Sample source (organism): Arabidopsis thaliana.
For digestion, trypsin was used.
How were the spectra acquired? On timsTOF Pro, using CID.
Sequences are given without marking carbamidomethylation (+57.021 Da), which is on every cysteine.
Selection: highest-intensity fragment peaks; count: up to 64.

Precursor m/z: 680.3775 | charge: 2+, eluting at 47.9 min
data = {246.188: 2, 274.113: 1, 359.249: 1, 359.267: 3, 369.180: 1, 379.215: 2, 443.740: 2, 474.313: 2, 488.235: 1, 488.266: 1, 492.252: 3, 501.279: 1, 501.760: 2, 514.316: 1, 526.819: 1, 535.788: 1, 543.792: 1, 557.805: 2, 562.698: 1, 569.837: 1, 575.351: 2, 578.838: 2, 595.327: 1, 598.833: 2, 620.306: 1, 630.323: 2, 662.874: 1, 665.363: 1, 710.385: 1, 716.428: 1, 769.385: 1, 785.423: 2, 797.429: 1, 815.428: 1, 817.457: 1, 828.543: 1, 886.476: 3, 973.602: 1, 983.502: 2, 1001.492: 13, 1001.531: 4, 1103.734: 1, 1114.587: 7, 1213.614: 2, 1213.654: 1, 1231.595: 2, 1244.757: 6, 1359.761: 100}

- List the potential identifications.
  DASLRELTDLVK, 99%

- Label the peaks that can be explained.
  246.188: y2
359.267: y3
369.180: b4-H2O
443.740: b8²⁺
492.252: b9-H2O²⁺
557.805: b10²⁺
575.351: y5
578.838: y10-NH3²⁺
785.423: b7
817.457: y7
886.476: b8
983.502: b9-H2O
1001.492: b9
1114.587: b10
1213.654: b11
1244.757: y11
1359.761: precursor

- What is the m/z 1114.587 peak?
  m/z 1114.587 is labelled b10, which refers to the first 10 residues (DASLRELTDL), charge 1+.